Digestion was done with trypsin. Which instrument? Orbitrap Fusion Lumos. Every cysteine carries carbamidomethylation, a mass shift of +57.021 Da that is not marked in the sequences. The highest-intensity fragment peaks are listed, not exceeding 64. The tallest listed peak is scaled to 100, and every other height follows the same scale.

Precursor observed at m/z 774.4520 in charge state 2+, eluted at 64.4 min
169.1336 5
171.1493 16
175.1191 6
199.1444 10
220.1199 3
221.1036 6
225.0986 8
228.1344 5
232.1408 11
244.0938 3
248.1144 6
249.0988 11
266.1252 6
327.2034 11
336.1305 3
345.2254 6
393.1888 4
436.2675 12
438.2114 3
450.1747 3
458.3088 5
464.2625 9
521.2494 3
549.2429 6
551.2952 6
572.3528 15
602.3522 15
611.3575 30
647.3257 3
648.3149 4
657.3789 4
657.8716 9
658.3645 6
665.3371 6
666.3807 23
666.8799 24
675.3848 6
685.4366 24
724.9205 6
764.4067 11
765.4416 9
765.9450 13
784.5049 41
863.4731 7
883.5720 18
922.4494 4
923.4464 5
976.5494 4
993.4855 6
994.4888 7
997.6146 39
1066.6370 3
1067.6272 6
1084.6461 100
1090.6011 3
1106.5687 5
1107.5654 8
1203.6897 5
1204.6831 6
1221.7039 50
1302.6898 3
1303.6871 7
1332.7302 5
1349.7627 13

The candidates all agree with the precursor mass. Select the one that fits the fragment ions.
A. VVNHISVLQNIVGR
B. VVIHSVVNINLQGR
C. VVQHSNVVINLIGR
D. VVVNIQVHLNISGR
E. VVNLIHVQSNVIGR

Answer: C (VVQHSNVVINLIGR). b and y ions matched: 6 for A, 6 for B, 26 for C, 6 for D and 9 for E.

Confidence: almost certain
Explained peaks: 171.15 -> a2+, 175.12 -> y1+, 199.14 -> b2+, 225.10 -> internal HS, 228.13 -> internal VQ, 232.14 -> y2+, 266.13 -> internal QH, 327.20 -> b3+, 345.23 -> y3+, 436.27 -> a4+, 438.21 -> internal HSNV, 458.31 -> y4+, 464.26 -> b4+, 551.30 -> b5+, 572.35 -> y5+, 602.35 -> b11++, 611.36 -> y11++, 647.33 -> b6-H2O+, 648.31 -> b6-NH3+, 665.34 -> b6+, 666.38 -> y12-H2O++, 666.88 -> y12-NH3++, 675.38 -> y12++, 685.44 -> y6+, 724.92 -> y13++, 764.41 -> b7+, 765.95 -> precursor-NH3++, 784.50 -> y7+, 863.47 -> b8+, 883.57 -> y8+, 976.55 -> b9+, 997.61 -> y9+, 1066.64 -> y10-H2O+, 1067.63 -> y10-NH3+, 1084.65 -> y10+, 1090.60 -> b10+, 1203.69 -> b11+, 1204.68 -> y11-NH3+, 1221.70 -> y11+, 1332.73 -> y12-NH3+, 1349.76 -> y12+